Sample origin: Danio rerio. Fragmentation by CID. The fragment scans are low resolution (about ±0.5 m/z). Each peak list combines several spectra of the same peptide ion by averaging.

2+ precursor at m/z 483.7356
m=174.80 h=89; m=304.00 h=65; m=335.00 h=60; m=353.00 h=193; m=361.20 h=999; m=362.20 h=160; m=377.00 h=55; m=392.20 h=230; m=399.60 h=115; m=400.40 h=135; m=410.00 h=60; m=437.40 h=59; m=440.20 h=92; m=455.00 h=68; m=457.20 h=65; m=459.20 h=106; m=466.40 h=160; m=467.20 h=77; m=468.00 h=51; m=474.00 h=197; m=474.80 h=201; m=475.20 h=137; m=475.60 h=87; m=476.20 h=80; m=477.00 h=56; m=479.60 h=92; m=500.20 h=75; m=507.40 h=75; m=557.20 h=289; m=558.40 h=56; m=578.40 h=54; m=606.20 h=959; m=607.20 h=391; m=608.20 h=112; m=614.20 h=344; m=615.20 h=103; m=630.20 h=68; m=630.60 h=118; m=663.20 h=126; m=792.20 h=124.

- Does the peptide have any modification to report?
  Yes. Modification(s): cyclisation to pyroglutamate on Q1.

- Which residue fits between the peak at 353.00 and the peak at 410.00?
  The peaks are 57.00 apart, matching glycine (G) with residue mass 57.02.

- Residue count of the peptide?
  It has 10 residues.

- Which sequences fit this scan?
  Q[Gln->pyro-Glu]GPSGPVGER, high

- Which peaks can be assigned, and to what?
  * 361.20 = y(3)
* 606.20 = b(7)
* 607.20 = b(7) M+1
* 614.20 = y(6)
* 557.20 = y(5)
* 474.80 = precursor-18^2
* 353.00 = b(4)
* 362.20 = y(3) M+1
* 663.20 = b(8)
* 792.20 = b(9)
* 399.60 = y(8)^2
* 615.20 = y(6) M+1
* 304.00 = y(2)
* 410.00 = b(5)
* 335.00 = b(4)-18

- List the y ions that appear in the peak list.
  y2, y3, y5, y6 and y8.

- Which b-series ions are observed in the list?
  b4, b5, b7, b8 and b9.

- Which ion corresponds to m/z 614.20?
  At m/z 614.20 the ion is y(6), which denotes the last 6 residues (GPVGER), charge 1+.

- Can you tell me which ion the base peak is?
  m/z 361.20: y(3), the last 3 residues (GER), charge 1+.